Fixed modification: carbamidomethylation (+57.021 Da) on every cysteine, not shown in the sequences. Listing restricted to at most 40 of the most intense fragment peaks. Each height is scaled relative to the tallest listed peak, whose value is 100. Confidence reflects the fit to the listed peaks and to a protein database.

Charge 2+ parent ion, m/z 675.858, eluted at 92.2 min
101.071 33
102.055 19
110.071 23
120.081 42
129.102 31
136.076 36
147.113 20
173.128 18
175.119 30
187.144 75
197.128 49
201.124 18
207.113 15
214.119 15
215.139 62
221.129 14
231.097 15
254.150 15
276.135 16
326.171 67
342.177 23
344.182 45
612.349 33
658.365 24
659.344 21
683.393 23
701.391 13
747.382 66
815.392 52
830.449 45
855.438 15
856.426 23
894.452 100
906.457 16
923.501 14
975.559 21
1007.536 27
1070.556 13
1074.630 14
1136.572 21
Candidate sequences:
1. ITEIFAPSM(+15.99)LGR, good, 90%
Calculated mass: 1349.7013 Da; Intensity explained: 57%; Bonds covered: 5 of 11; Observed mass: 1349.701 Da; Order not fixed by the main ion series: I1-T2, A6-G11
Annotation: 102.055 is immonium E; 120.081 is immonium F; 175.119 is y1; 187.144 is a2; 197.128 is b2-H2O; 215.139 is b2; 231.097 is internal TE; 326.171 is b3-H2O; 344.182 is b3; 612.349 is y6-CH4SO; 747.382 is y7; 830.449 is y8-CH4SO; 894.452 is y8; 1007.536 is y9; 1136.572 is y10

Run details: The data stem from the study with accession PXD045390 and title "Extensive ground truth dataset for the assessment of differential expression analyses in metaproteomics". For digestion, trypsin was used. The measurements used Orbitrap Exploris 480 as the mass spectrometer and HCD for fragmentation.